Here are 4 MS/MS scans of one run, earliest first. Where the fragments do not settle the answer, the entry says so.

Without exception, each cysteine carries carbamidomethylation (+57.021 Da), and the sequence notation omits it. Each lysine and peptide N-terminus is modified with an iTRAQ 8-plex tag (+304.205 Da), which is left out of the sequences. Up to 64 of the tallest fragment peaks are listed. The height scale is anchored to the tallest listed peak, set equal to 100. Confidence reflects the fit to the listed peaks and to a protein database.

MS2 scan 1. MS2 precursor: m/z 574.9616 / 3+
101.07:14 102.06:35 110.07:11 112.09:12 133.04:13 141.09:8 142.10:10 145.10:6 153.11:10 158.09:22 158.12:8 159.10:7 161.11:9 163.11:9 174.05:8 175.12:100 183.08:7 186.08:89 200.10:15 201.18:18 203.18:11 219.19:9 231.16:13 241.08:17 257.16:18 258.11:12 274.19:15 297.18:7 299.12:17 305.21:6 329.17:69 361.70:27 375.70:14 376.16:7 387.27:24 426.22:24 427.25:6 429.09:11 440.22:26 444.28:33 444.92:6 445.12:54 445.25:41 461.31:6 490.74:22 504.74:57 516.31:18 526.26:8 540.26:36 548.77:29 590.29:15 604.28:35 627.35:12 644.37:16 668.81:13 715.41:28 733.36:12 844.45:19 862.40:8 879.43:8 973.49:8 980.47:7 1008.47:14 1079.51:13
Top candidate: RCEEEAQEIVR
Probability: 0.99
Not ruled out: none close
Explained intensity: 51%; Backbone bonds with an ion: 9 of 10; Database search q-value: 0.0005; From protein: Lin-9 DREAM MuvB core complex component (Lin9, M0R885); Measured neutral mass: 1721.863 Da
Annotation: imm(Q) = 101.07; imm(E) = 102.06; imm(R-NH3) = 112.09; imm(C(cam)) = 133.04; y1-NH3 = 158.09; y1 = 175.12; int. AQ = 200.10; b1(2+) = 231.16; y2-NH3 = 257.16; int. QE = 258.11; y2 = 274.19; whole tag = 305.21; b3(2+) = 375.70; y3 = 387.27; b4(2+) = 440.22; b1 = 461.31; b5(2+) = 504.74; y4 = 516.31; b6(2+) = 540.26; b7(2+) = 604.28; y5-NH3 = 627.35; y5 = 644.37; b8(2+) = 668.81; y6 = 715.41; b3-NH3 = 733.36; y7 = 844.45; b4-NH3 = 862.40; b4 = 879.43; y8 = 973.49; a5 = 980.47; b5 = 1008.47; b6 = 1079.51

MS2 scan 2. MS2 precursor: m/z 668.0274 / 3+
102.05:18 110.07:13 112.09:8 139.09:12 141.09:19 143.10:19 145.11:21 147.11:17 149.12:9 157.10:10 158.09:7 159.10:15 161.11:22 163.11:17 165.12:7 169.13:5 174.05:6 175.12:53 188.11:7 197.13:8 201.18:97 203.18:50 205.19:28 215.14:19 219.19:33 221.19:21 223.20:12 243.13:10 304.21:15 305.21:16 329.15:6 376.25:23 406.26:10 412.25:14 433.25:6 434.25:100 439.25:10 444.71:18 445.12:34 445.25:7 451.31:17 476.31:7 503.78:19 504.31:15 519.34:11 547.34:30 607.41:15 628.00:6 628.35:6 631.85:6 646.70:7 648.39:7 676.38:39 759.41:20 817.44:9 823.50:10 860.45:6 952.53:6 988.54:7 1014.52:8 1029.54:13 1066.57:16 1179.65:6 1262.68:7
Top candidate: EIEM[Oxidation]INESEKR
Probability: 0.99
Not ruled out: none close
Explained intensity: 37%; Backbone bonds with an ion: 9 of 10; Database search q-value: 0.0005; From protein: Phosphatidylinositol 3-kinase catalytic subunit type 3 (Pik3c3, O88763); Measured neutral mass: 2001.060 Da
Annotation: imm(E) = 102.05; imm(R-NH3) = 112.09; y1-NH3 = 158.09; y1 = 175.12; y2(2+) = 304.21; whole tag = 305.21; a1 = 406.26; y4(2+) = 412.25; b1 = 434.25; a2 = 519.34; b2 = 547.34; y2 = 607.41; precursor-CH4SO(3+) = 646.70; a3 = 648.39; b3 = 676.38; b4-CH4SO = 759.41; y4 = 823.50; y5 = 952.53; y6 = 1066.57; y7 = 1179.65; y8-CH4SO = 1262.68

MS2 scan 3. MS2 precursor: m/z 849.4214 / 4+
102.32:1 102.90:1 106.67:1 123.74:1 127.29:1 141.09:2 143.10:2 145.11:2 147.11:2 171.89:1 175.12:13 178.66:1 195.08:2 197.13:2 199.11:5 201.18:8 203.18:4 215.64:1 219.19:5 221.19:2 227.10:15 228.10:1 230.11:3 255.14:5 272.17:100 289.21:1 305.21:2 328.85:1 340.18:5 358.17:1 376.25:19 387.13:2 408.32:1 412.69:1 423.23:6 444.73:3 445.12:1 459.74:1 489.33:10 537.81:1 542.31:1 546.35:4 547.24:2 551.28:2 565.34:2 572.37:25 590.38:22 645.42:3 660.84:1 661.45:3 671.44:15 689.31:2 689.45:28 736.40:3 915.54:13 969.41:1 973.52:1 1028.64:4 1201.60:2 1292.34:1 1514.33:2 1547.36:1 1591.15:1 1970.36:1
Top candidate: ALTVPELTQQMFDSKNM[Oxidation]M[Oxidation]AACDPR
Probability: 0.35
Not ruled out: ALTVPELTQQM[Oxidation]FDSKNMM[Oxidation]AACDPR (0.30); ALTVPELTQQM[Oxidation]FDSKNM[Oxidation]MAACDPR (0.25)
The peaks do not settle the modification site.
Measured neutral mass: 3393.656 Da
Annotation, taking the likeliest candidate: y1 = 175.12; int. VP = 197.13; int. PE-CO = 199.11; int. PE = 227.10; int. PE M+1 = 228.10; int. TQ = 230.11; y2-NH3 = 255.14; y2 = 272.17; whole tag = 305.21; int. PEL = 340.18; int. TQQ = 358.17; b1 = 376.25; b2 = 489.33; b3-H2O = 572.37; b3 = 590.38; a4 = 661.45; b4-H2O = 671.44; y6 = 689.31; b4 = 689.45; b6 = 915.54; b7 = 1028.64

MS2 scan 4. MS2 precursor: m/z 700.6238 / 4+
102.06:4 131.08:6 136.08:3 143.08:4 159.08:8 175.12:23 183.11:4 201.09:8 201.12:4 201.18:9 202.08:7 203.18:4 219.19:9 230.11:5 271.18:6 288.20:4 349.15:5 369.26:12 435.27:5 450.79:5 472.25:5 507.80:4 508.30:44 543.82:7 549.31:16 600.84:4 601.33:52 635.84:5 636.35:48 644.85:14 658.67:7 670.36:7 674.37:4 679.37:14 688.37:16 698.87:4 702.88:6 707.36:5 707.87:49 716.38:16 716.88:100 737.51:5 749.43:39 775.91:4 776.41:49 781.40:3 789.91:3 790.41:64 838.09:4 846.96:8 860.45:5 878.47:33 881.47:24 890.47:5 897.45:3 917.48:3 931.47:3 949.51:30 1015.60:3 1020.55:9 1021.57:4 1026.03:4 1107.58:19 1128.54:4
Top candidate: KYDADSSGFISAAELSNFLR
Probability: 0.99
Not ruled out: none close
Explained intensity: 82%; Backbone bonds with an ion: 19 of 19; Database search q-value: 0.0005; From protein: Secretagogin (Scgn, Q6R556); Measured neutral mass: 2798.466 Da
Annotation: imm(E) = 102.06; int. SA-CO = 131.08; imm(Y) = 136.08; int. AA = 143.08; int. SA = 159.08; y1 = 175.12; int. IS-H2O = 183.11; int. AE = 201.09; int. IS = 201.12; int. SN = 202.08; int. SAA = 230.11; y2-NH3 = 271.18; y2 = 288.20; int. SNF = 349.15; b1(2+) = 369.26; y3 = 435.27; b2(2+) = 450.79; b3(2+) = 508.30; b4(2+) = 543.82; y4 = 549.31; b5(2+) = 601.33; b6-H2O(2+) = 635.84; y5 = 636.35; b6(2+) = 644.85; b7-H2O(2+) = 679.37; b7(2+) = 688.37; b8-H2O(2+) = 707.87; b8(2+) = 716.88; b1 = 737.51; y6 = 749.43; b9-H2O(2+) = 781.40; b9(2+) = 790.41; b10(2+) = 846.96; y7-H2O = 860.45; y7 = 878.47; b11-H2O(2+) = 881.47; b11(2+) = 890.47; b12-NH3(2+) = 917.48; y8 = 949.51; b3 = 1015.60; y9 = 1020.55; b14(2+) = 1026.03; y10 = 1107.58

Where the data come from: Organism(s): Rattus rattus. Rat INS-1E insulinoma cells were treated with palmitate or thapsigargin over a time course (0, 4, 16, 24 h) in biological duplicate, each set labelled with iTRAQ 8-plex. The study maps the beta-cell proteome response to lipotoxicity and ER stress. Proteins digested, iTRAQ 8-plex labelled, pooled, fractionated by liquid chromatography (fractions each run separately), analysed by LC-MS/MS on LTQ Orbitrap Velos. Experimental condition: material: INS-1E insulinoma cells; strain: INS-1E. Digestion protease: trypsin. Instrument: LTQ Orbitrap Velos (fragmentation by HCD).